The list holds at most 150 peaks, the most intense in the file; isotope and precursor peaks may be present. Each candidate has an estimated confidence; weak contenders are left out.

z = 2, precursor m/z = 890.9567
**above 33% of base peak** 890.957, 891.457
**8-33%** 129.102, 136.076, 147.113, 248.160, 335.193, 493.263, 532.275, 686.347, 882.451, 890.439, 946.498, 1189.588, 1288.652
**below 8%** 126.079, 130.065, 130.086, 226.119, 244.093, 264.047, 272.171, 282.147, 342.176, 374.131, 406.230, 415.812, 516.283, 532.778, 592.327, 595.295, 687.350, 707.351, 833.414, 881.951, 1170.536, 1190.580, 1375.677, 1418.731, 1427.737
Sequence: RVVSEDFLQDVSASTK
How sure: very high
Mods: none
Precursor error: -0.8 ppm
Intensity explained: 74%
Backbone bonds with an ion: 10 of 15
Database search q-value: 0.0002
Taxon: Homo sapiens
Stretches of unproven order: R1-D6
Peaks accounted for: 129.102 (y1-H2O), 130.086 (y1-NH3), 147.113 (y1), 244.093 (internal-QD), 248.160 (y2), 335.193 (y3), 406.230 (y4), 493.263 (y5), 592.327 (y6), 595.295 (b10^2), 686.347 (b6), 687.350 (b6 13C), 707.351 (y7), 833.414 (b7), 881.951 (p-H2O^2), 882.451 (p-NH3^2), 890.957 (p^2), 891.457 (p^2 13C), 946.498 (b8), 1189.588 (b10), 1288.652 (b11), 1375.677 (b12)

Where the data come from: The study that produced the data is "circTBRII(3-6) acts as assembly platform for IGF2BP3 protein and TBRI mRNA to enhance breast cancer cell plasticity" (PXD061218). Derived from Homo sapiens. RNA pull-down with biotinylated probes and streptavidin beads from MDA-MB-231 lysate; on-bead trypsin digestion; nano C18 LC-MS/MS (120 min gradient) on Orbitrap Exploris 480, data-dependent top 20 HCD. Recorded for this sample: strain: MDA-MB-231; material: cell lysate; extract: RNA pull-down with biotinylated antisense probe, on-bead tryptic digest. Protease: trypsin. Spectra were recorded on Orbitrap Exploris 480 using HCD fragmentation.